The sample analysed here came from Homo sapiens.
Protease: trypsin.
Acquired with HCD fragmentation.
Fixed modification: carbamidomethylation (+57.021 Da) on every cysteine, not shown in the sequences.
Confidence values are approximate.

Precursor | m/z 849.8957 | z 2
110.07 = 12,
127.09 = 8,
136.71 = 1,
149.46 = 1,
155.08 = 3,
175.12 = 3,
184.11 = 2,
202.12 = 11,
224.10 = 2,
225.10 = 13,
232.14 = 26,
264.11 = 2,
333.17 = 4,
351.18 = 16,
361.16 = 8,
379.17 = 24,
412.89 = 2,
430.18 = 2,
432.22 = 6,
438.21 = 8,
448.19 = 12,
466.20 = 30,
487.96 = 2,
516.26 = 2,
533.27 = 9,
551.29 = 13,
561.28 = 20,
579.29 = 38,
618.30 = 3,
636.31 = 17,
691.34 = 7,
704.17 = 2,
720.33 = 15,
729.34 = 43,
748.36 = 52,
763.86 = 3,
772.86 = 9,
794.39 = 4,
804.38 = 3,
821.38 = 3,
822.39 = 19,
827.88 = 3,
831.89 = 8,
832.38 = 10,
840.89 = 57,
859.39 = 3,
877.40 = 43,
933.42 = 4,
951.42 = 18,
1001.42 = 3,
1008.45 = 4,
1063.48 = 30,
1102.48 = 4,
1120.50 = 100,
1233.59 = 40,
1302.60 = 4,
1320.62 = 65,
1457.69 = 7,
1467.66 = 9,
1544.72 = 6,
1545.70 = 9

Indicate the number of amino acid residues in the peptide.
17 amino acid residues.

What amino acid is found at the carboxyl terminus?
R = arginine.

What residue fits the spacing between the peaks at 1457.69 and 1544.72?
Observed difference: 87.03. Matching residue: serine (S). Residue mass: 87.03.

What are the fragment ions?
y1 +R 175.12, y2 +G 232.14, y4 +AE 432.22, y5 +T 533.27, y7 +GT 691.34, y8 +G 748.36, y9 +E 877.40, y10 +W 1063.48, y11 +G 1120.50, y12 +L 1233.59, y13 +S 1320.62, y14 +H 1457.69, y14^2 729.34, y15 +S 1544.72, y15^2 772.86, y16^2 +P 821.38, b2 +GP 155.08, b4 +SH 379.17, b5 +S 466.20, b6 +L 579.29, b7 +G 636.31, b8 +W 822.39, b9 +E 951.42, b10 +G 1008.45, b15 1467.66, y9-H2O 859.39, y11-H2O 1102.48, y13-H2O 1302.60, y14-H2O^2 720.33, y15-H2O^2 763.86, b3-H2O 224.10, b4-H2O 361.16, b5-H2O 448.19, b6-H2O 561.28, b7-H2O 618.30, b8-H2O 804.38, b9-H2O 933.42, a2 127.09, a4 351.18, a5 438.21, a6 551.29, a8 794.39, parent-H2O^2 840.89, internal SH 225.10, immonium H 110.07

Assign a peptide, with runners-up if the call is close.
- GPSHSLGWEGGTTAEGR, probability 99%